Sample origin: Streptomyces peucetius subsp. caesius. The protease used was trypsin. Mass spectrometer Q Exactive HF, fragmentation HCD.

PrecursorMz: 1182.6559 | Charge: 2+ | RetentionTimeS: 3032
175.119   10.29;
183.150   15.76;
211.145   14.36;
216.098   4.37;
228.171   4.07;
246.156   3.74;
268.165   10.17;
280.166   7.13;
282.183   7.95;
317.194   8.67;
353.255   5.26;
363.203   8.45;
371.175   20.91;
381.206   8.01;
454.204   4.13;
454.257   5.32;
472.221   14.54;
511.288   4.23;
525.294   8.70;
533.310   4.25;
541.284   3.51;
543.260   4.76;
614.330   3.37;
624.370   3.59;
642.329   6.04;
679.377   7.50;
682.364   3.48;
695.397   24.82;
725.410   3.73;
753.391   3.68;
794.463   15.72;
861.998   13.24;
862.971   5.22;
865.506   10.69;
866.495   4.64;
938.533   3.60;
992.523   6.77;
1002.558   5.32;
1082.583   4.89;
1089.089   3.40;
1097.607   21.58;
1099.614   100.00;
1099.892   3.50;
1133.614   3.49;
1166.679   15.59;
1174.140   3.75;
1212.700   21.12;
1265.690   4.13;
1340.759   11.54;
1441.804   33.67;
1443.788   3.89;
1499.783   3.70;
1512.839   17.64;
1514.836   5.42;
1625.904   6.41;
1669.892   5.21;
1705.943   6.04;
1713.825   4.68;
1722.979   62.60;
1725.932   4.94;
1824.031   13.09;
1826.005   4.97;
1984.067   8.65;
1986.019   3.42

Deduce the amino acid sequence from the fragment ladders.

The precursor ion (m/z 1182.6559, charge 2+) has a neutral mass of 2363.297 Da.

y series, read from the C-terminus, starting from water plus a proton (19.018):
y1 175.119: +156.101 = R
y2 246.156: +71.037 = A
y3 317.194: +71.038 = A
y4 454.257: +137.063 = H
y5 525.294: +71.037 = A
y7 695.397: +170.103 = possibly A + V, or G + L/I
y8 794.463: +99.066 = V
y9 865.506: +71.043 = A
y10 1002.558: +137.052 = H
y11 1099.614: +97.056 = P
y12 1212.700: +113.086 = L/I
y13 1340.759: +128.059 = Q
y14 1441.804: +101.045 = T
y15 1512.839: +71.035 = A
y16 1625.904: +113.065 = L/I
The gap from the last y ion to the whole peptide (MH+) is 738.40, which corresponds to a stretch that the mass alone does not identify

b ions in order from the N-terminus, measured from a proton (1.007):
b 268.165: +267.158 = a stretch that the mass alone does not identify
b 541.284: +273.119 = possibly C(+57.02) + L/I, or S + W
b 642.329: +101.045 = T
b 1265.690: +623.361 = a stretch that the mass alone does not identify
b 1499.783: +234.093 = possibly A + Y, or F + S, or H + P
b 1669.892: +170.109 = possibly A + V, or G + L/I

The complement of y 1625.904 lies 97.08 from b 642.329: P

Reading, N- to C-terminus: <gap 267.158><gap 273.119>TPLATQLPHAV<gap 170.103>AHAAR (unresolved stretches are given as masses). L is written for L/I.

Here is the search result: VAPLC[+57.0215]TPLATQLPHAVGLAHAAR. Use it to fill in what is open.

267.158 Da is VAP, whose residues add up to 267.158.
273.119 Da is LC[+57.0215], whose residues add up to 273.115.
170.103 Da is GL, whose residues add up to 170.106.
The whole peptide comes to 2363.290 Da, against 2363.297 measured.

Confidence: high
Fragment annotation: 175.119 is y1; 183.150 is int. PL-CO; 211.145 is int. PL; 246.156 is y2; 268.165 is b3; 282.183 is int. APL; 317.194 is y3; 371.175 is int. PLC[+57.0215]; 454.257 is y4; 472.221 is int. PLC[+57.0215]T; 511.288 is int. PLATQ; 525.294 is y5; 541.284 is b5; 614.330 is a6; 624.370 is int. PLATQL; 642.329 is b6; 682.364 is int. PLC[+57.0215]TPL; 695.397 is y7; 794.463 is y8; 861.998 is y17^2+; 865.506 is y9; 992.523 is y19^2+; 1002.558 is y10; 1082.583 is y11-NH3; 1089.089 is y21-NH3^2+; 1097.607 is y21^2+; 1099.614 is y11; 1174.140 is parent-NH3^2+; 1212.700 is y12; 1265.690 is b12; 1340.759 is y13; 1441.804 is y14; 1499.783 is b14; 1512.839 is y15; 1625.904 is y16; 1669.892 is b16; 1705.943 is y17-NH3; 1722.979 is y17; 1824.031 is y18; 1984.067 is y19